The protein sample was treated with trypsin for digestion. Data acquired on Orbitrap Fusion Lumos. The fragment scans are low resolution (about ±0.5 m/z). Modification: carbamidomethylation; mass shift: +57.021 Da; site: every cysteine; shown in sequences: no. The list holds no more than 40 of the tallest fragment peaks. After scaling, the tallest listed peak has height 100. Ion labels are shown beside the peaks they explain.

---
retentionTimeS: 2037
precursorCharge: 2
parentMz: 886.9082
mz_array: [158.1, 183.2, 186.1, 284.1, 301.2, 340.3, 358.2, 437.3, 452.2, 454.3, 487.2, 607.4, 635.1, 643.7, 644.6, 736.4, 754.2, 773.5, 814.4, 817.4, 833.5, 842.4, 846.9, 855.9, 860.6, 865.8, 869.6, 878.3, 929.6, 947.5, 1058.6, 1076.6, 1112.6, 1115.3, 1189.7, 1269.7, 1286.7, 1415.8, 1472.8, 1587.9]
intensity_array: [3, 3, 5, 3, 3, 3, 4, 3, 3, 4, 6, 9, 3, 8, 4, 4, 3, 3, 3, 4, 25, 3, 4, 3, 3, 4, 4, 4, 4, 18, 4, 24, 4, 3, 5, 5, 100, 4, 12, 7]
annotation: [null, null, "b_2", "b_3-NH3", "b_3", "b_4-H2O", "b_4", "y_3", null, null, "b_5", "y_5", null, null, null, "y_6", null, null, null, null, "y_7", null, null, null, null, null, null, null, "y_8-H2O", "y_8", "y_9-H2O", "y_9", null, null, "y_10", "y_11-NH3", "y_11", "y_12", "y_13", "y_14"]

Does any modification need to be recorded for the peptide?
No, there is none to report.

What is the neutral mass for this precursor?
A neutral mass of 1771.802 Da follows from (m/z − 1.00728) × 2.

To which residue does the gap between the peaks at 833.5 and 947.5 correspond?
The distance between the peaks is 114.0, which fits the residue mass of asparagine (N), 114.0.

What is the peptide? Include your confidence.
NADGEPIENPEGLFDR - high

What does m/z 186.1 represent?
Ion: b_2. m/z: 186.1. Corresponds to the first 2 residues (NA), charge 1+.

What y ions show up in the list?
y3, y5, y6, y7, y8, y9, y10, y11, y12, y13 and y14.

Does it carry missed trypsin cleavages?
None were missed.